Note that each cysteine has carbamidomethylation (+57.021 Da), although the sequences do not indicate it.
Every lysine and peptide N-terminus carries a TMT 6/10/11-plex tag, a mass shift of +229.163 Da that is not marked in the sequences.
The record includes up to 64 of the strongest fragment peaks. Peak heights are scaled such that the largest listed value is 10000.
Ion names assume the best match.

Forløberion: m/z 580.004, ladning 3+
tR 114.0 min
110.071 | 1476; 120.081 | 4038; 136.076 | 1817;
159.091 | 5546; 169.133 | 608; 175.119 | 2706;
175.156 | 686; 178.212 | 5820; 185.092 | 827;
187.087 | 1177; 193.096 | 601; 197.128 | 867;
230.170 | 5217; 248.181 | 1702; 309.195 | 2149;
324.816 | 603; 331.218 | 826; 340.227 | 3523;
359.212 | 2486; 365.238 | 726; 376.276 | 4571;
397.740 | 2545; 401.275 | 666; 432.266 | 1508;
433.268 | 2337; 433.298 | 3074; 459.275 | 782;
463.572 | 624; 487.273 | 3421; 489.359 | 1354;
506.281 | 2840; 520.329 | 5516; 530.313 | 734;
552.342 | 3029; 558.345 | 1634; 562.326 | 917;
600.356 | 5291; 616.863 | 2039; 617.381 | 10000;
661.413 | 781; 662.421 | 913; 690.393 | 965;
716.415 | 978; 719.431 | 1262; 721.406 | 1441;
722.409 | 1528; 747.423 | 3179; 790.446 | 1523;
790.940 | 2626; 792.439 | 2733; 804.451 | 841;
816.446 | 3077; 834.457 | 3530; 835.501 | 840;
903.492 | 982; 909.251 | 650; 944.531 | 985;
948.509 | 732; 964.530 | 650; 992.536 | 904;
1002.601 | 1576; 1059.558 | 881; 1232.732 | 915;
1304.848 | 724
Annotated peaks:
175.119: y1 +R
340.227: y3++ +FK
397.740: y4++ +D
1232.732: y8
616.863: y8++
690.393: y9++ +F
359.212: b1 +Q[Deamidated]
506.281: b2 +F
716.415: b4 +PI
944.531: b6 +LD
1059.558: b7 +D
662.421: y3-NH3
331.218: a1
120.081: imm F
230.170: tag ion
Hits:
1. Q[Deamidated]FPILDDFKR, 0.98
Mods: deamidation on Q1
Chemical formula: C76[13C]8H130N16[15N]2O21
Theoretical neutral mass: 1736.9867 Da
Cleavages seen: 6 of 9
Organism: Felis catus
Order not fixed by the main ion series: P3-I4, L5-D6, F8-K9

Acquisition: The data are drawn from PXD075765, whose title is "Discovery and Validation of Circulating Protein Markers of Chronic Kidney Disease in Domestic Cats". The origin of the sample is Felis catus. Protease: trypsin. Instrument for these spectra: Orbitrap Fusion Lumos.